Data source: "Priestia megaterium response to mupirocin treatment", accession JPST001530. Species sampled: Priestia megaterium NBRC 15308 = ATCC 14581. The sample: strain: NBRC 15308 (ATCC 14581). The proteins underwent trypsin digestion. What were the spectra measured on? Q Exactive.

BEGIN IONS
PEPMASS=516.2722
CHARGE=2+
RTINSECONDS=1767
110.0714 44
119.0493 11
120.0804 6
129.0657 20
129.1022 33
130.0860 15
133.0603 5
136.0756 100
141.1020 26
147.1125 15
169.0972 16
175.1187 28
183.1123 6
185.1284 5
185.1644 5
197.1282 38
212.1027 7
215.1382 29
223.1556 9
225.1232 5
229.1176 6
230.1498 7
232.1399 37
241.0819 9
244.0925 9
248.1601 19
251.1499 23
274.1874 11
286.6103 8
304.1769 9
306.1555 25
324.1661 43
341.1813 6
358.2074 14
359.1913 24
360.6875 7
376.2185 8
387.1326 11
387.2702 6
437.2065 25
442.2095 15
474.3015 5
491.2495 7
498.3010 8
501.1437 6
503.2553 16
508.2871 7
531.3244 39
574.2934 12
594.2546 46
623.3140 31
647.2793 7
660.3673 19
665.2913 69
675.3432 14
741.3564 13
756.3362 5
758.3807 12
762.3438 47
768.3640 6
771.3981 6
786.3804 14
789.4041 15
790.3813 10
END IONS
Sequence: EIEEGSLVR (confidence 90%)
Elemental formula: C43H74N12O17 | Share of listed intensity explained: 14% | From protein: Formate dehydrogenase, alpha subunit (BG04_2031, A0A0B6AIB3) | Position in protein: 867-875 | Neutral mass: 1030.530 Da | Order not shown by the fragments: E1-I2
Peak identities: 531.3244 y5 | 215.1382 a2 | 175.1187 y1 | 660.3673 y6 | 789.4041 y7 | 274.1874 y2 | 771.3981 y7-H2O | 387.2702 y3 | 225.1232 b2-H2O | 474.3015 y4
Probable second peptide in the scan: SVHLADYPACDQTK (3+), giving 147.1125 y1 | 248.1601 y2 | 324.1661 b3 | 376.2185 y3 | 508.2871 b5 | 594.2546 y5 | 623.3140 b6 | 665.2913 y6 | 762.3438 y7 | 786.3804 b7